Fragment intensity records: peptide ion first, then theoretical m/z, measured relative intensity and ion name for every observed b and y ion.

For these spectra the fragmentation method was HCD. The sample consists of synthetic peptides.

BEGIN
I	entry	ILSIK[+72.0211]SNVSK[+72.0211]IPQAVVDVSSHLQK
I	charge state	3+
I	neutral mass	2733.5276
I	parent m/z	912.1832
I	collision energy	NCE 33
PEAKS
1) 147.1128, 10 = y1
2) 227.1754, 20 = b2
3) 275.1714, 4 = y2
4) 314.2074, 22 = b3
5) 388.2554, 4 = y3
6) 525.3143, 6 = y4
7) 612.3464, 8 = y5
8) 627.4076, 3 = b5
9) 699.3784, 16 = y6
10) 704.3832, 41 = y13^2
11) 798.4468, 20 = y7
12) 904.4993, 9 = y16^2
13) 911.5378, 4 = b16^2
14) 913.4738, 35 = y8
15) 927.5510, 16 = b8
16) 1012.5422, 40 = y9
17) 1014.5830, 10 = b9
18) 1054.5709, 3 = y19^2
19) 1111.6106, 15 = y10
20) 1182.6477, 27 = y11
21) 1214.6991, 5 = b10
22) 1310.7063, 8 = y12
23) 1407.7590, 100 = y13
24) 1520.8431, 9 = y14
END

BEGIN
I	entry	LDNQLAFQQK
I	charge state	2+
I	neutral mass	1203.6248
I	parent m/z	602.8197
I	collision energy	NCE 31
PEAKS
1) 147.1128, 66 = y1
2) 229.1183, 55 = b2
3) 275.1714, 33 = y2
4) 311.1714, 6 = y5^2
5) 343.1612, 21 = b3
6) 403.2299, 21 = y3
7) 431.7427, 4 = y7^2
8) 471.2198, 31 = b4
9) 488.7642, 3 = y8^2
10) 550.2984, 100 = y4
11) 584.3038, 47 = b5
12) 621.3355, 95 = y5
13) 734.4196, 67 = y6
14) 802.4094, 3 = b7
15) 862.4781, 9 = y7
16) 930.4680, 1 = b8
17) 976.5211, 12 = y8
18) 1058.5265, 6 = b9
19) 1091.5480, 12 = y9
END

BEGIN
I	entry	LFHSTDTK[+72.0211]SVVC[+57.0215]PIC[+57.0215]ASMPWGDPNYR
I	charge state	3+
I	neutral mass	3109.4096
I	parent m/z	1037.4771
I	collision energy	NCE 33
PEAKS
1) 175.1190, 10 = y1
2) 338.1823, 4 = y2
3) 398.2187, 6 = b3
4) 502.7329, 14 = y8^2
5) 545.2642, 5 = b9^2
6) 549.2780, 100 = y4
7) 701.3253, 7 = b6
8) 721.3264, 12 = y6
9) 802.3730, 6 = b7
10) 907.4057, 11 = y7
11) 1002.4891, 10 = b8
12) 1004.4584, 79 = y8
13) 1089.5211, 14 = b9
14) 1135.4989, 8 = y9
15) 1188.5895, 11 = b10
16) 1222.5310, 15 = y10
17) 1281.5768, 3 = b22^2
18) 1287.6580, 33 = b11
19) 1293.5681, 10 = y11
END

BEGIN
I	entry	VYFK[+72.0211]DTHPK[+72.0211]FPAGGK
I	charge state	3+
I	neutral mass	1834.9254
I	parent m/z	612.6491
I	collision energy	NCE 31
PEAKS
1) 147.1128, 60 = y1
2) 204.1343, 19 = y2
3) 261.1557, 52 = y3
4) 263.1390, 52 = b2
5) 410.2074, 20 = b3
6) 429.2456, 59 = y5
7) 437.2451, 33 = y8^2
8) 482.2322, 18 = b7^2
9) 505.7745, 10 = y9^2
10) 556.2984, 17 = y10^2
11) 576.3140, 30 = y6
12) 610.3235, 2 = b4
13) 613.8118, 34 = y11^2
14) 713.8699, 44 = y12^2
15) 787.4041, 74 = y13^2
16) 788.3958, 27 = b12^2
17) 826.3981, 1 = b6
18) 845.4172, 3 = b14^2
19) 868.9358, 25 = y14^2
20) 873.4828, 100 = y8
21) 963.4570, 5 = b7
22) 1010.5418, 1 = y9
23) 1111.5895, 13 = y10
END

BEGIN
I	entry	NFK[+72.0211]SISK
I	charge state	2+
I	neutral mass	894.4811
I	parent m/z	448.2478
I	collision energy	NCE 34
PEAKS
1) 147.1128, 52 = y1
2) 234.1448, 100 = y2
3) 262.1186, 6 = b2
4) 347.2289, 23 = y3
5) 391.2263, 14 = y6^2
6) 434.2609, 85 = y4
7) 462.2347, 12 = b3
8) 634.3770, 89 = y5
9) 781.4454, 14 = y6
END

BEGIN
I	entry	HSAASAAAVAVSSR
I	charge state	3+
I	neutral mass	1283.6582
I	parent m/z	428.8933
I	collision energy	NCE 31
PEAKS
1) 175.1190, 100 = y1
2) 225.0982, 17 = b2
3) 263.1244, 4 = b6^2
4) 298.6430, 10 = b7^2
5) 334.1616, 3 = b8^2
6) 349.1830, 38 = y3
7) 416.2378, 7 = y9^2
8) 419.2143, 46 = b10^2
9) 448.2514, 57 = y4
10) 454.2045, 13 = b5
11) 512.2645, 2 = b12^2
12) 519.2885, 92 = y5
13) 525.2416, 26 = b6
14) 596.2787, 62 = b7
15) 618.3569, 29 = y6
16) 667.3158, 55 = b8
17) 689.3940, 9 = y7
18) 760.4312, 3 = y8
19) 766.3842, 19 = b9
20) 837.4213, 9 = b10
END

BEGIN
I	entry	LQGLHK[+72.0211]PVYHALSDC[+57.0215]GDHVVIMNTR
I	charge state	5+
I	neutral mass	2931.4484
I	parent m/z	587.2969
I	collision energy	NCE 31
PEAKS
1) 175.1190, 57 = y1
2) 242.1499, 47 = b2
3) 261.1287, 34 = y4^2
4) 275.1608, 8 = b5^2
5) 276.1666, 16 = y2
6) 299.1714, 12 = b3
7) 317.6707, 4 = y5^2
8) 362.1905, 3 = y9^3
9) 367.2049, 3 = y6^2
10) 390.2096, 23 = y3
11) 412.2554, 8 = b4
12) 477.2699, 5 = b12^3
13) 485.2686, 13 = y8^2
14) 521.2501, 50 = y4
15) 549.3143, 4 = b5
16) 623.3406, 2 = b10^2
17) 634.3341, 55 = y5
18) 655.3159, 1 = b17^3
19) 658.8591, 2 = b11^2
20) 733.4025, 100 = y6
21) 749.4304, 13 = b6
22) 758.9172, 8 = b13^2
23) 808.8796, 1 = y14^2
24) 816.4307, 8 = b14^2
25) 832.4709, 16 = y7
26) 912.9276, 3 = y16^2
27) 969.5298, 2 = y8
28) 1084.5568, 2 = y9
29) 1108.6150, 8 = b9
END

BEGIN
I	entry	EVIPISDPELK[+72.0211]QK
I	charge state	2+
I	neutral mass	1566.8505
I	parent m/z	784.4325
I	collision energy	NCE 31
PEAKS
1) 147.1128, 9 = y1
2) 229.1183, 100 = b2
3) 275.1714, 5 = y2
4) 342.2024, 8 = b3
5) 407.7371, 2 = y6^2
6) 439.2551, 5 = b4
7) 465.2505, 1 = y7^2
8) 475.2875, 16 = y3
9) 552.3392, 1 = b5
10) 565.3086, 1 = y9^2
11) 588.3715, 7 = y4
12) 613.8350, 61 = y10^2
13) 639.3712, 1 = b6
14) 647.3505, 1 = b11^2
15) 670.3770, 5 = y11^2
16) 717.4141, 2 = y5
17) 814.4669, 75 = y6
18) 851.4509, 1 = b8
19) 929.4938, 10 = y7
20) 980.4935, 1 = b9
21) 1016.5259, 58 = y8
22) 1129.6100, 9 = y9
23) 1226.6627, 70 = y10
24) 1339.7467, 1 = y11
25) 1421.7522, 1 = b12
END

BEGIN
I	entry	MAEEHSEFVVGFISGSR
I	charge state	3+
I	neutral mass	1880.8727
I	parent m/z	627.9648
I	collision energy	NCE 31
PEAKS
1) 175.1190, 25 = y1
2) 260.1479, 2 = y5^2
3) 319.1725, 31 = y3
4) 333.6821, 6 = y6^2
5) 406.2045, 84 = y4
6) 407.6554, 2 = b7^2
7) 411.7271, 1 = y8^2
8) 481.1896, 1 = b8^2
9) 519.2885, 31 = y5
10) 530.7239, 2 = b9^2
11) 580.2581, 8 = b10^2
12) 598.2289, 5 = b5
13) 666.3569, 24 = y6
14) 682.3030, 11 = b12^2
15) 685.2610, 6 = b6
16) 723.3784, 100 = y7
17) 782.3610, 3 = b14^2
18) 814.3036, 15 = b7
19) 822.4468, 43 = y8
20) 875.9234, 2 = y16^2
21) 921.5153, 3 = y9
22) 961.3720, 51 = b8
23) 1060.4404, 21 = b9
24) 1068.5836, 2 = y10
25) 1159.5088, 2 = b10
26) 1216.5303, 8 = b11
27) 1363.5988, 1 = b12
END